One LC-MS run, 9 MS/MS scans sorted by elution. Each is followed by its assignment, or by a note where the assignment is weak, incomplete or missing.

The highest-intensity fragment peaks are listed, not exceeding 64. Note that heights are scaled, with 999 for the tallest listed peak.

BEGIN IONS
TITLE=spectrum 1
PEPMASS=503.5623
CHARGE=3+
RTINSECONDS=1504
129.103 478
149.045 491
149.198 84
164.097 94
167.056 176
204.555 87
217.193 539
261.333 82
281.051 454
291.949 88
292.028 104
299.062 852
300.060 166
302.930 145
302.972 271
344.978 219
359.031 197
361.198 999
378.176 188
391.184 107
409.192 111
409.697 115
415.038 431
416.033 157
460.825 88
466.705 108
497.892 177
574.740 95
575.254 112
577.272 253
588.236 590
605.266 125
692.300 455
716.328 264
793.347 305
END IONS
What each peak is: 361.198 y2+ +WR | 577.272 y4+ +TD | 692.300 y5+ +D | 793.347 y6+ +T | 588.236 b5+ | 716.328 b6+ +K | 409.192 b7++ +T | 466.705 b8++ +D | 574.740 b10++ +TD | 497.892 precursor-NH3+++ | 409.697 b7++ isotope
Best hit: NRDSDKTDTDWR - very likely, 90%
Chemical formula: C60H93N21O25
Calculated mass: 1507.6651 Da
Bonds covered: 5 of 11
Taxon: Homo sapiens

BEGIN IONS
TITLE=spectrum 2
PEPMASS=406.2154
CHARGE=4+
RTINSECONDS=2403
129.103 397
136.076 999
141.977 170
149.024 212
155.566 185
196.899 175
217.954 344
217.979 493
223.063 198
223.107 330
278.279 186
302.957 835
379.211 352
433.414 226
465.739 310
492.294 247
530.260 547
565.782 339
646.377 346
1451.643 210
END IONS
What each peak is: 465.739 y8++ | 530.260 y9++ +E | 565.782 y10++ +A | 379.211 b4+ | 492.294 b5+ +L
Best hit: AHGLLAEENRGLGER - very likely, 90%
Chemical formula: C67H112N24O23
Calculated mass: 1620.8332 Da
Bonds covered: 4 of 14
Taxon: Homo sapiens

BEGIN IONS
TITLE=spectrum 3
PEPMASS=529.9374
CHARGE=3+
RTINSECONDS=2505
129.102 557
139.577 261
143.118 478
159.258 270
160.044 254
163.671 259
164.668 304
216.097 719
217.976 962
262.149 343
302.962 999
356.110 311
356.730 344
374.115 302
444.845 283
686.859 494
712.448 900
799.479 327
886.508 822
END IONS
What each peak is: 712.448 y6+ | 356.730 y6++ | 799.479 y7+ +S | 886.508 y8+ +S | 686.859 y12++ | 216.097 b2+ +SQ
Best hit: SQEDEISSPVNKVR - very likely, 90%
Chemical formula: C65H110N20O26
Calculated mass: 1586.7900 Da
Bonds covered: 4 of 13
Taxon: Homo sapiens

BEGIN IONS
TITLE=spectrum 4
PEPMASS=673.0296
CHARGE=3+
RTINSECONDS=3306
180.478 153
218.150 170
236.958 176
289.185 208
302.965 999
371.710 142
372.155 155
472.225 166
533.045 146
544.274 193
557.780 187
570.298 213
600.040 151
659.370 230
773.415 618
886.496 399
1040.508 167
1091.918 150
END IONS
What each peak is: 218.150 y2+ +AK | 289.185 y3+ +A | 659.370 y6+ +EQI | 886.496 y8+ +LN | 773.415 b7+ | 472.225 b4-NH3+ | 570.298 b5-H2O+ | 557.780 b11-NH3++
Best hit: QNFVVKGDSGVLNEQIAAK - very likely, 90%
Chemical formula: C88H145N25O29
Calculated mass: 2016.0640 Da
Bonds covered: 5 of 18
Taxon: Homo sapiens

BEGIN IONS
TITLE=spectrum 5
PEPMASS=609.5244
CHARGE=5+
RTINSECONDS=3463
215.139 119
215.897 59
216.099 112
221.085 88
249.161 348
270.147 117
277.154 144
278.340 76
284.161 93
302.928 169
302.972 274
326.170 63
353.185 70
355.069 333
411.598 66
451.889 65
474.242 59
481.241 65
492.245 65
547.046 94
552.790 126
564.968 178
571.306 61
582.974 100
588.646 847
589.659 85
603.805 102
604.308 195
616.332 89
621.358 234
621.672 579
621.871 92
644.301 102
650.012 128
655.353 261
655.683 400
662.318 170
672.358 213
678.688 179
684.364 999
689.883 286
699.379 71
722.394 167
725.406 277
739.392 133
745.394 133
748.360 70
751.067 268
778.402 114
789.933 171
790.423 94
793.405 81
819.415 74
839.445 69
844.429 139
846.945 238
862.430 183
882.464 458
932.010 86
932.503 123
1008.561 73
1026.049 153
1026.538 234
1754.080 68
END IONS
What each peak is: 621.358 y11++ | 689.883 y12++ +H | 725.406 y13++ +A | 789.933 y14++ +E | 846.945 y15++ +N | 564.968 y15+++ | 882.464 y16++ +A | 588.646 y16+++ | 932.010 y17++ +V | 621.672 y17+++ | 655.353 y18+++ +T | 1026.049 y19++ +S | 684.364 y19+++ | 751.067 y21+++ +SL | 277.154 b2+ +IY | 492.245 b4+ +SQ | 793.405 b7+ +STL | 474.242 b4-H2O+ | 662.318 b6-H2O+ | 862.430 b8-H2O+ | 249.161 a2+ | 215.139 TL internal | 216.099 SQ internal | 655.683 y18+++ isotope | 932.503 y17++ isotope
Best hit: IYSQSTLSLSTVANEAHNNLGVKRPTSR - very likely, 90%
Chemical formula: C129H215N41O44
Calculated mass: 3042.5847 Da
Bonds covered: 12 of 27
Taxon: Homo sapiens

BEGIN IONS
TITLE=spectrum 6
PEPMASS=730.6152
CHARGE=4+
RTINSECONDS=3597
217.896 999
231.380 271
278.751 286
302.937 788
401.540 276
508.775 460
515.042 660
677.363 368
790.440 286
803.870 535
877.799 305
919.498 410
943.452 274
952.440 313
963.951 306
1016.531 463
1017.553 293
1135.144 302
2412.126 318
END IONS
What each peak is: 677.363 y5+ | 790.440 y6+ +L | 919.498 y7+ +E | 1016.531 y8+ +P | 508.775 y8++ | 803.870 b15++ | 952.440 b18++ +PLS | 943.452 b18-H2O++
Best hit: ALQSHSSPEGKEEPEPLSPELEYIPR - toss-up, 60%; alternatively other - toss-up, 40%

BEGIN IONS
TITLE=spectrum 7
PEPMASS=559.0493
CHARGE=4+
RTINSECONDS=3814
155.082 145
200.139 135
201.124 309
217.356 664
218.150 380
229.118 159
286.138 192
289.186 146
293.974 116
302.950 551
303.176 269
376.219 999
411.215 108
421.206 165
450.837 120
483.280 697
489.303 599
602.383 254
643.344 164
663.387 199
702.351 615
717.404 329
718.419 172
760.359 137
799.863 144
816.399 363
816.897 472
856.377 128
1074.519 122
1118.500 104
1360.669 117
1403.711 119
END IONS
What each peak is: 218.150 y2+ +AK | 289.186 y3+ +A | 376.219 y4+ +S | 489.303 y5+ +L | 602.383 y6+ +L | 717.404 y7+ +D | 286.138 b3+ +IGD | 702.351 b12++ | 816.399 b14++ +ID | 200.139 y2-H2O+ | 201.124 y2-NH3+ | 229.118 DI internal | 816.897 b14++ isotope
Best hit: IGDYKVKYGYTDIDLLSAAK - very likely, 90%
Chemical formula: C103H161N23O32
Calculated mass: 2232.1678 Da
Bonds covered: 8 of 19
Taxon: Homo sapiens

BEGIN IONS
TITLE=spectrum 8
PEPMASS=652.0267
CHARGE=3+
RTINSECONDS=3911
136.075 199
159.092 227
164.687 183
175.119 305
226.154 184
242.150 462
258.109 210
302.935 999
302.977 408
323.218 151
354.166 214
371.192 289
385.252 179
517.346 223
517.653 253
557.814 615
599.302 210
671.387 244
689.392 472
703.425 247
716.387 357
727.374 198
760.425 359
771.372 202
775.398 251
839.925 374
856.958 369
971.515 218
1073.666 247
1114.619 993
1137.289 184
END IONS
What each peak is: 517.346 y4+ | 689.392 y6+ +GD | 760.425 y7+ +A | 1114.619 y11+ | 557.814 y11++ | 671.387 y13++ +NL | 856.958 y16++ +ELE | 242.150 b2+ +IQ | 371.192 b3+ +E | 354.166 b3-NH3+ | 258.109 QE internal
Best hit: IQELENLPGSLAGDLRTK - very likely, 90%
Chemical formula: C84H144N24O29
Calculated mass: 1953.0531 Da
Bonds covered: 7 of 17
Taxon: Homo sapiens

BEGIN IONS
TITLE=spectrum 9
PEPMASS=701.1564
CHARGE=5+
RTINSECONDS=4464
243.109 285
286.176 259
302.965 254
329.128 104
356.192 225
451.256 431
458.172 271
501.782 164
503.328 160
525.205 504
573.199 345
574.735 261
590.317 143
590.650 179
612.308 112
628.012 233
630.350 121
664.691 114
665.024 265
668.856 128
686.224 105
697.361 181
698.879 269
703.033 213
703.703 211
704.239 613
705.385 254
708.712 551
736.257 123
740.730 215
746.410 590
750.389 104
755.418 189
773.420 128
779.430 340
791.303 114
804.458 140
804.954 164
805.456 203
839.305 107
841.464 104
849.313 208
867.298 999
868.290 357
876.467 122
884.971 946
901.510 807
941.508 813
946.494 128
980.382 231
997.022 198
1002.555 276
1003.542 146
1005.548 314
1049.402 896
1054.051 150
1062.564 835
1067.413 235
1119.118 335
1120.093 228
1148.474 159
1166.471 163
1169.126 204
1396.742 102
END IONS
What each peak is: 503.328 y4+ | 705.385 y6+ +SD | 804.458 y7+ +V | 901.510 y8+ +P | 451.256 y8++ | 1002.555 y9+ +T | 501.782 y9++ | 630.350 y11++ +EK | 1396.742 y12+ +H | 698.879 y12++ | 755.418 y13++ +L | 804.954 y14++ +V | 884.971 y15++ +C[+57.0215] | 590.317 y15+++ | 941.508 y16++ +L | 628.012 y16+++ | 1005.548 y17++ +Q | 1062.564 y18++ +N | 708.712 y18+++ | 1119.118 y19++ +L | 746.410 y19+++ | 779.430 y20+++ +V | 841.464 y22+++ +SV | 704.239 b6+ | 867.298 b7+ +Y | 980.382 b8+ +L | 1067.413 b9+ +S | 1166.471 b10+ +V | 876.467 y15-NH3++ | 997.022 y17-NH3++ | 1054.051 y18-NH3++ | 686.224 b6-H2O+ | 1049.402 b9-H2O+ | 1148.474 b10-H2O+ | 839.305 a7+ | 243.109 NQ internal | 286.176 SVV internal | 329.128 PC[+57.0215]A internal | 356.192 LNQ internal | 458.172 PC[+57.0215]AE internal | 573.199 PC[+57.0215]AED internal | 736.257 PC[+57.0215]AEDY internal | 590.650 y15+++ isotope | 805.456 y14++ isotope
Best hit: MPC[+57.0215]AEDYLSVVLNQLC[+57.0215]VLHEKTPVSDRVTK - near certain, 98%
Chemical formula: C151H249N41O48S3
Calculated mass: 3500.7466 Da
Bonds covered: 19 of 29
Taxon: Homo sapiens

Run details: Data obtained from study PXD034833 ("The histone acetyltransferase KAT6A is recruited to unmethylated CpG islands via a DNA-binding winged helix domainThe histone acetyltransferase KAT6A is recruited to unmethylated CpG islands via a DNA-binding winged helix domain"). The sample was sourced from Homo sapiens. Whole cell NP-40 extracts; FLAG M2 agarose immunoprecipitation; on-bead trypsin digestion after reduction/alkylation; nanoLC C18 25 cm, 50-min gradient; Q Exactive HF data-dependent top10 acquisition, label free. The sample: strain: HEK293; material: cells; extract: FLAG immunoprecipitation. Peptides were produced with trypsin as the protease. Acquisition details: instrument Q Exactive HF, fragmentation HCD.